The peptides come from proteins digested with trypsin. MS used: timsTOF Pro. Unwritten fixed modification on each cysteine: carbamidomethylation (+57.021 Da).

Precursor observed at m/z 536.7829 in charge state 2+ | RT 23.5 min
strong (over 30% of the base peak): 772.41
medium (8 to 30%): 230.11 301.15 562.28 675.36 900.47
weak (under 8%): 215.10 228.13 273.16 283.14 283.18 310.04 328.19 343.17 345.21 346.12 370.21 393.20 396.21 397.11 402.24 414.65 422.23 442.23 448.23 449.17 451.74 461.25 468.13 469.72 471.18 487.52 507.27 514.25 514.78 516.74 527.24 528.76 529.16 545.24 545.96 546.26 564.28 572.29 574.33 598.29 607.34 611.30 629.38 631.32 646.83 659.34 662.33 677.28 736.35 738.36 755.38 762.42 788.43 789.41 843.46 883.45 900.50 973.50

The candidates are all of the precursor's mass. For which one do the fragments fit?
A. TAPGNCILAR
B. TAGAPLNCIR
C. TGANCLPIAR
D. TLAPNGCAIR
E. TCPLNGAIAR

Which one? B, TAGAPLNCIR. Matched b and y ions stand at 1 for A, 9 for B, 3 for C, 0 for D and 0 for E.

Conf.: high, 99%
Identified fragments: y_3 = 448.23; y_4 = 562.28; y_5 = 675.36; y_6 = 772.41; y_7 = 843.46; y_7 2+ = 422.23; y_8 = 900.47; b_3 = 230.11; b_4 = 301.15; y_4-NH3 = 545.24; y_6-NH3 = 755.38; y_8-NH3 = 883.45; y_8-NH3 2+ = 442.23; b_4-H2O = 283.14; a_4 = 273.16